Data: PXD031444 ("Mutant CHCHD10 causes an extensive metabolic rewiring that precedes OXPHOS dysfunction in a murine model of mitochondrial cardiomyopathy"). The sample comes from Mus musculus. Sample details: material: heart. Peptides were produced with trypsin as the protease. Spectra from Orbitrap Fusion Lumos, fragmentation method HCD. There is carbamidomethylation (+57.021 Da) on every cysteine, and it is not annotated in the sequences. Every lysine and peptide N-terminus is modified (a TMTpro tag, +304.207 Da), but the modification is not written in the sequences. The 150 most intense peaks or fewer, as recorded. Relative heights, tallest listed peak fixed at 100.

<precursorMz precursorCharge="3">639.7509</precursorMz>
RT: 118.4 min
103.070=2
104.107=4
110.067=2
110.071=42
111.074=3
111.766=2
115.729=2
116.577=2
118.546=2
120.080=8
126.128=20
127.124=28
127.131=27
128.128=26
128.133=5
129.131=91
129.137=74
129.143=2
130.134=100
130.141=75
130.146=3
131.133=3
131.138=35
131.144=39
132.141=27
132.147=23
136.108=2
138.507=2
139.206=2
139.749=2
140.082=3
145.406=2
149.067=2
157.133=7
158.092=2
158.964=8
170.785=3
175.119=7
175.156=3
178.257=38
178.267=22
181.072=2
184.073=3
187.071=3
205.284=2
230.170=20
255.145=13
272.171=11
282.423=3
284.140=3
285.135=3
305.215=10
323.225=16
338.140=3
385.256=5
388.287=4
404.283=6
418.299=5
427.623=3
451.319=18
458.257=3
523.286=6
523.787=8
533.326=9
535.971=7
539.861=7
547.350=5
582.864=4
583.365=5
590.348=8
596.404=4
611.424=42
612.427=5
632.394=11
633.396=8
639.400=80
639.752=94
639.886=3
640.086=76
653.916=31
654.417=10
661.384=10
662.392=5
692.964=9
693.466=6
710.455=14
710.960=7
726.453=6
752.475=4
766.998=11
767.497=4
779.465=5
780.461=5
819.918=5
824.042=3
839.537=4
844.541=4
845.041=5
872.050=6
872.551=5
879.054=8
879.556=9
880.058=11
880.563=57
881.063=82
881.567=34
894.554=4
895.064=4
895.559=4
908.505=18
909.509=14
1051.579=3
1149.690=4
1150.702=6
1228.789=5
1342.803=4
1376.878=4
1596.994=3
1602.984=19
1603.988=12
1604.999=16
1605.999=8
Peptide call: LDKIIDLIIPR (99%)
Modifications: only the fixed ones; Chemical formula: C77[13C]14H159N17[15N]4O22; Calculated mass: 1916.2320 Da; Taxon: Mus musculus; Observed mass: 1916.231 Da; Stretches of unproven order: K3-I4
Marked peaks: 126.128 [reporter]; 127.124 [reporter]; 127.131 [reporter]; 128.128 [reporter]; 128.133 [reporter]; 129.131 [reporter]; 129.137 [reporter]; 129.143 [reporter]; 130.134 [reporter]; 130.141 [reporter]; 130.146 [reporter]; 131.133 [reporter]; 131.138 [reporter]; 131.144 [reporter]; 132.141 [reporter]; 132.147 [reporter]; 158.092 [y1-NH3]; 175.119 [y1]; 255.145 [y2-NH3]; 272.171 [y2]; 305.215 [cleaved tag]; 385.256 [y3]; 418.299 [b1]; 533.326 [b2]; 539.861 [b4++]; 596.404 [b5++]; 611.424 [y5]; 612.427 [y5 iso1]; 639.752 [precursor+++]; 640.086 [precursor+++ iso1]; 653.916 [b6++]; 654.417 [b6++ iso1]; 692.964 [y9++]; 693.466 [y9++ iso1]; 710.455 [b7++]; 710.960 [b7++ iso1]; 726.453 [y6]; 766.998 [b8++]; 767.497 [b8++ iso1]; 839.537 [y7]